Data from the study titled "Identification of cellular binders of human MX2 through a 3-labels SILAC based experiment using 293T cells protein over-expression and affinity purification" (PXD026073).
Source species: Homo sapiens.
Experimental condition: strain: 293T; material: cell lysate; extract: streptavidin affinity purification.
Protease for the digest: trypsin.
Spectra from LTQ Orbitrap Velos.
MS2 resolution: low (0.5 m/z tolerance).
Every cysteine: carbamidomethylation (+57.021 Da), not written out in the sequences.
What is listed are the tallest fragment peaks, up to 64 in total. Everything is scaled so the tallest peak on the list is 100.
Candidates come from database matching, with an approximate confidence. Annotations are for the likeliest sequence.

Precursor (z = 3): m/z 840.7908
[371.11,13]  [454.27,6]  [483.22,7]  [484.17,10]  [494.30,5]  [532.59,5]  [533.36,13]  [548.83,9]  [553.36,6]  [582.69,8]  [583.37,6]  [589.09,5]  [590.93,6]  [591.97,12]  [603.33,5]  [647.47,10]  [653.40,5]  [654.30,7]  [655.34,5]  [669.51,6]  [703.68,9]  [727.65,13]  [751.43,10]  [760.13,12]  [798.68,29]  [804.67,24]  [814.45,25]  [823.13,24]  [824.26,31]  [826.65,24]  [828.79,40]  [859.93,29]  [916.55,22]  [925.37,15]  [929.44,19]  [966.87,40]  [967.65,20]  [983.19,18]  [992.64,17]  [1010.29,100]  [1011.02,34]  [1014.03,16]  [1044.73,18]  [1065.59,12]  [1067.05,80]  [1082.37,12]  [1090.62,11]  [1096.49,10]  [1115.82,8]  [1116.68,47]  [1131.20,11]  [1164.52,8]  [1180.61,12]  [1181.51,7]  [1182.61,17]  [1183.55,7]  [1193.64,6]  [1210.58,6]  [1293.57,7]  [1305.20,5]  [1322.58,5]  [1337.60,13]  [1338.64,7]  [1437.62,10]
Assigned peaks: y18++ 1010.29; y19++ 1067.05; y20++ 1116.68; y17++ 966.87; y14++ 824.26; y15++ 859.93; y7+ 814.45; y16++ 916.55; y8+ 929.44; b3-NH3+ 371.11; y9++ 533.36; y10+ 1180.61; y9+ 1065.59; b20-H2O++ 1131.20; b19++ 1090.62; b10-H2O+ 1096.49; y11++ 647.47; y13-H2O++ 751.43; b4-NH3+ 484.17; y11+ 1293.57; y10+ iso1 1181.51; y6+ 654.30; b4-H2O+ 483.22; y4+ 454.27; y10++ 590.93; y5+ 553.36; b11-NH3+ 1210.58
Assignment: QCVLSTLAQLLLDK(+8)DCTVLVGR(+10)
Match confidence: 99%
Chemical formula: C95[13C]12H188N24[15N]6O34S2
Error: -2.6 ppm
Cleavages seen: 16 of 21
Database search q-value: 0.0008
Species: Homo sapiens
Residues whose order the peaks leave open: Q1-C2, Q9-L11, V20-R22